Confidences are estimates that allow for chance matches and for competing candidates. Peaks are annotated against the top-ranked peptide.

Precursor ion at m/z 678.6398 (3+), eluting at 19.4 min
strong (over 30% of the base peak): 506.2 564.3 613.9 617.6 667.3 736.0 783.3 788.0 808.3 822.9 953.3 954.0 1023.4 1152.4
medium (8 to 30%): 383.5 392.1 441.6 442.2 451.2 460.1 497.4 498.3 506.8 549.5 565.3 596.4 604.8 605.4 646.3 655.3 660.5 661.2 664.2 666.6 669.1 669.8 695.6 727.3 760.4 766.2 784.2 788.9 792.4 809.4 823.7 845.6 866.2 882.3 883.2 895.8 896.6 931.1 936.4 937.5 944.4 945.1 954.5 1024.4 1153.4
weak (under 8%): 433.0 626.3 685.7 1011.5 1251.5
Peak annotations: 392.1 -> b7++; 441.6 -> b8++; 451.2 -> y3; 460.1 -> b4; 506.2 -> b9++; 564.3 -> y4; 565.3 -> y4 isotope; 604.8 -> b11-H2O++; 613.9 -> b11++; 626.3 -> y10++; 646.3 -> b6; 685.7 -> y11-H2O++; 736.0 -> b13++; 766.2 -> b7-NH3; 783.3 -> b7; 784.2 -> b7 isotope; 788.0 -> y13++; 792.4 -> b14++; 808.3 -> y6; 809.4 -> y6 isotope; 845.6 -> y14++; 866.2 -> b15++; 882.3 -> b8; 895.8 -> y15++; 936.4 -> y7; 937.5 -> y7 isotope; 953.3 -> y16++; 1011.5 -> b9; 1023.4 -> y8; 1024.4 -> y8 isotope; 1152.4 -> y9; 1153.4 -> y9 isotope; 1251.5 -> y10
Shortlist:
1. KDTDGEHVESQEDLFER (0.99)
Modified residues: none
Bond coverage: 13 of 16
Protein match: Vitamin B12-dependent ribonucleotide reductase (nrdB2, Q9HPG8)
Position in protein: 43-59

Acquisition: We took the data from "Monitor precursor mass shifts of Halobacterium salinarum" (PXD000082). Organisms in this study: Halobacterium salinarum and Homo sapiens. Conditions of this sample: strain: NRC-1; material: gas vesicle-depleted cell lysate; medium: complex Halobacterium medium with trace metals (CM+). The sample was digested using trypsin. Instrument used: LTQ Orbitrap. Fragmentation used: CID. Expect fragment mass errors of up to 0.5 m/z.